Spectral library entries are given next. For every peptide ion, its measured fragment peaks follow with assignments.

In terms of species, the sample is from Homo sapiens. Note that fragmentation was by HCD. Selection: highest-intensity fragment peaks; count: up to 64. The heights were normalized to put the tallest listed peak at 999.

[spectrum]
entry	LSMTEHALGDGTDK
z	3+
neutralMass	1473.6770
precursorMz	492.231
110.07 194 [H immonium];
125.11 49;
129.10 232 [y1-H2O];
130.09 170 [y1-NH3];
136.08 133;
143.08 189;
147.11 251 [y1];
155.12 46;
157.13 50;
173.09 100 [y3-H2O^2];
173.13 450 [a2];
175.12 45;
191.08 172 [internal-SM-CO];
201.12 306 [b2];
207.11 98;
209.10 90 [internal-HA];
215.08 40;
219.08 155 [internal-SM];
221.10 43;
226.12 49;
235.11 48;
249.10 40 [internal-EH-H2O];
255.02 106;
262.14 185 [y2];
267.11 86 [internal-EH];
302.12 48;
368.16 90 [internal-TEH];
402.20 114 [y4-H2O];
409.20 69;
420.21 459 [y4];
439.19 49 [internal-TEHA];
457.22 544 [y9^2];
462.27 41;
494.23 45;
512.74 95 [y10-H2O^2];
521.74 107 [y10^2];
533.30 102;
535.23 45 [y5];
558.23 92;
563.26 45 [y11-H2O^2];
570.23 81;
572.27 352 [y11^2];
583.36 41;
586.23 142;
592.25 439 [y6];
628.78 100 [y12-H2O^2];
637.79 576 [y12^2];
657.27 164;
672.29 249 [y13-H2O^2];
681.30 999 [y13^2];
687.31 86;
705.34 533 [y7];
747.44 90;
770.35 127 [b7];
776.37 621 [y8];
782.36 44;
798.26 45;
869.39 90;
913.44 343 [y9];
942.40 113;
1042.47 134 [y10];
1143.52 130 [y11];
1215.49 42;
1216.51 45
Match probability: 99%

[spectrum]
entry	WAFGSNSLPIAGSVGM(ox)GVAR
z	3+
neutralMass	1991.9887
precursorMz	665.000
120.08 151 [F immonium];
129.10 69;
130.06 84;
136.08 161;
159.09 156 [W immonium];
175.12 204 [y1];
183.15 594 [internal-LP-CO];
198.09 74;
211.14 253 [internal-LP];
230.13 187 [a2];
241.10 65;
246.16 82 [y2];
254.11 60;
258.12 171 [b2];
272.12 66;
282.18 221 [internal-PIA];
294.95 168;
295.01 95;
313.02 90;
353.19 86 [y7^2];
402.24 198 [y4];
408.22 65;
408.47 146;
423.20 58;
480.73 83;
542.30 619 [y6-CH4SO];
556.80 63 [y12-H2O^2];
565.80 447 [y12^2];
606.30 999 [y6];
621.27 52;
641.37 87 [y7-CH4SO];
659.31 172;
672.38 54;
705.37 220 [y7];
715.29 58;
728.40 141 [y8-CH4SO];
732.31 240 [b7-H2O];
750.32 234 [b7];
768.42 210;
785.42 562 [y9-CH4SO];
792.41 204 [y8];
793.40 63;
809.46 265;
817.40 87;
818.39 56;
828.38 84;
836.39 51;
845.39 89 [b8-H2O];
846.38 328 [b8-NH3];
849.42 621 [y9];
856.46 413 [y10-CH4SO];
859.45 57;
863.40 356 [b8];
902.45 65 [y10-H2O];
910.45 76;
920.46 737 [y10];
958.52 77;
969.54 132 [y11-CH4SO];
1033.54 66 [y11];
1066.59 326 [y12-CH4SO];
1113.60 56;
1130.59 379 [y12];
1131.62 290;
1132.60 75
Match probability: 99%

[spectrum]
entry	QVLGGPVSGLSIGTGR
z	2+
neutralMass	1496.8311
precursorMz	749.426
136.08 68;
138.09 99;
155.08 195 [internal-GP];
155.12 64;
169.13 274;
172.11 64;
175.12 94 [y1];
182.13 398;
183.11 451;
183.15 380;
200.14 544 [a2];
210.12 312 [b2-H2O];
211.11 76 [b2-NH3];
211.15 431;
212.10 65 [internal-GGP];
228.14 366 [b2];
232.14 68 [y2];
255.15 132;
268.17 71;
272.18 225;
283.18 73;
290.15 95;
310.22 100;
311.17 64 [internal-GGPV];
318.15 562;
323.21 150 [b3-H2O];
324.19 136 [b3-NH3];
334.18 85;
341.22 135 [b3];
381.22 82 [b4-NH3];
390.21 317 [y4];
396.26 79;
403.24 610;
410.24 91;
431.23 746;
438.24 233 [b5-NH3];
486.27 87 [y5-NH3];
503.30 122 [y5];
516.32 252;
522.30 62 [y11^2];
534.28 66;
544.32 230;
562.27 295;
590.33 417 [y6];
598.83 113;
599.34 153;
637.30 232;
647.36 89;
675.36 122;
703.41 91 [y7];
716.37 92;
740.42 423 [parent-H2O^2];
760.43 692 [y8];
773.40 231;
829.45 73 [y9-H2O];
847.47 999 [y9];
887.44 408;
969.48 64;
986.51 376;
1043.59 600 [y11];
1100.61 335 [y12];
1157.63 764 [y13];
1196.65 168;
1270.72 684 [y14]
Match probability: 99%

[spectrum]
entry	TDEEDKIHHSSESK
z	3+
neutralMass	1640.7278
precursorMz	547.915
110.07 282 [H immonium];
129.07 288;
129.10 602 [y1-H2O];
130.09 139 [y1-NH3];
145.10 53;
147.11 121 [y1];
171.08 540;
173.06 65;
189.09 372 [a2];
199.07 139 [b2-H2O];
199.11 75;
216.13 243 [y2-H2O];
217.08 669 [b2];
225.10 72 [internal-HS];
226.12 156;
234.14 999 [y2];
241.08 54;
244.13 54 [internal-DK];
245.08 219 [internal-DE];
275.13 138 [internal-HH];
328.12 116 [b3-H2O];
328.65 130 [y6-H2O^2];
337.66 426 [y6^2];
345.18 56 [y3-H2O];
346.12 133 [b3];
374.12 61 [internal-DEE];
406.19 123 [y7^2];
427.21 51;
441.17 128 [internal-HSSE];
450.22 71 [y4];
454.97 155;
464.97 68;
469.89 234;
470.56 65;
514.24 49 [y13^3];
523.24 56;
526.77 223 [y9^2];
537.25 431 [y5];
541.91 133 [parent-H2O^3];
542.25 184 [parent-H2O^3 isotope];
584.29 196 [y10^2];
597.29 74;
622.78 49;
631.78 59;
639.81 134 [y11-H2O^2];
640.30 179 [y11-NH3^2];
648.81 168 [y11^2];
656.30 159 [y6-H2O];
674.31 564 [y6];
695.32 156;
695.81 206;
696.30 73 [b12-NH3^2];
696.83 49;
704.33 352 [y12-H2O^2];
705.32 179;
713.34 466 [y12^2];
730.32 54;
734.35 145;
770.85 252 [y13^2];
793.36 68 [y7-H2O];
811.37 300 [y7];
831.37 63 [b7];
871.40 58;
924.45 183 [y8]
Match probability: 99%

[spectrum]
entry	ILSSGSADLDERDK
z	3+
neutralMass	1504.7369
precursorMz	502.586
110.07 164;
129.07 63;
129.10 150 [y1-H2O];
130.09 59 [y1-NH3];
136.08 59;
141.10 28;
147.08 71 [internal-SS-CO];
147.11 59 [y1];
157.06 50 [internal-SS-H2O];
169.10 50;
173.13 30 [internal-LS-CO];
175.07 67 [internal-SS];
175.12 57;
181.06 65;
187.11 90;
198.09 54 [internal-GSA-H2O];
199.18 999 [a2];
201.12 72 [internal-LS];
214.08 111;
216.10 102 [internal-GSA];
225.10 88;
227.17 240 [b2];
274.10 78 [internal-SAD];
281.05 108;
299.06 225;
301.11 30;
331.12 42 [internal-GSAD];
354.14 26;
372.15 29;
388.20 34;
415.04 52;
418.24 77 [y3];
419.19 87;
432.26 47;
445.71 28 [y7^2];
469.17 27;
474.26 58;
481.23 76 [y8^2];
524.75 75 [y9^2];
531.32 50;
546.28 27;
547.28 435 [y4];
553.26 217 [y10^2];
596.78 91 [y11^2];
619.32 117;
631.29 64 [y12-H2O^2];
640.29 443 [y12^2];
645.28 92 [y5-NH3];
662.31 224 [y5];
687.83 53 [y13-H2O^2];
696.83 48 [y13^2];
697.33 58 [y13^2 isotope];
717.42 101;
741.40 56;
762.33 27;
775.39 262 [y6];
776.38 217;
787.41 143;
845.48 46;
872.41 68 [y7-H2O];
890.42 255 [y7];
961.45 174 [y8];
1048.49 54 [y9];
1105.50 90
Match probability: 99%